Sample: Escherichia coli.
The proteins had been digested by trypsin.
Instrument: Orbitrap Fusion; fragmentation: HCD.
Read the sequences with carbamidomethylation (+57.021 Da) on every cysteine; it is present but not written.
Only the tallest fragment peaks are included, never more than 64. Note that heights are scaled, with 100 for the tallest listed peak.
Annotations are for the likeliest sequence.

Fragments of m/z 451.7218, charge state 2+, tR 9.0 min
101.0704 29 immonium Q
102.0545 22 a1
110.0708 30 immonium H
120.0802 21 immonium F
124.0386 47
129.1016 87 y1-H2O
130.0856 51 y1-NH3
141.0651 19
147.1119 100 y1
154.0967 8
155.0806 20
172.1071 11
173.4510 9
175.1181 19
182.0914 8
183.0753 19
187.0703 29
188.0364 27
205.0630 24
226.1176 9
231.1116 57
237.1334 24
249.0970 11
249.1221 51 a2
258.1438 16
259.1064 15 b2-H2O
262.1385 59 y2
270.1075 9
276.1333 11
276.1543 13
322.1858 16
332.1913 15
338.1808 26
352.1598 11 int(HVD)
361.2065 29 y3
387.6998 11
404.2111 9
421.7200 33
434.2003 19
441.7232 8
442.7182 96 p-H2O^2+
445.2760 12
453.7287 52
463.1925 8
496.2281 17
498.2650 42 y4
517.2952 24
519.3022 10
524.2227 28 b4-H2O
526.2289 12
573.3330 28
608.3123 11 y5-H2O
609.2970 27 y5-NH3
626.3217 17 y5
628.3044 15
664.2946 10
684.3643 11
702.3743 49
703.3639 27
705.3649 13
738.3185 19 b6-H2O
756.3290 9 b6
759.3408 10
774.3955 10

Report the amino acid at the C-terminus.
Lysine [K].

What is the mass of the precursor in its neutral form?
901.429 Da, obtained as 2 × (m/z − 1.00728).

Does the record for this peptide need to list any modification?
The answer is no.

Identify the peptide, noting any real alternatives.
EFQHVDK [confident]

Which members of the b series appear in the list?
b6.

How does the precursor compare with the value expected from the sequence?
The m/z calculates to 451.7220, so the error is -0.4 ppm.

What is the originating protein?
Tryptophan biosynthesis protein TrpCF (trpC, P00909), residues 370 to 376.

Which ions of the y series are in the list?
y1, y2, y3, y4 and y5.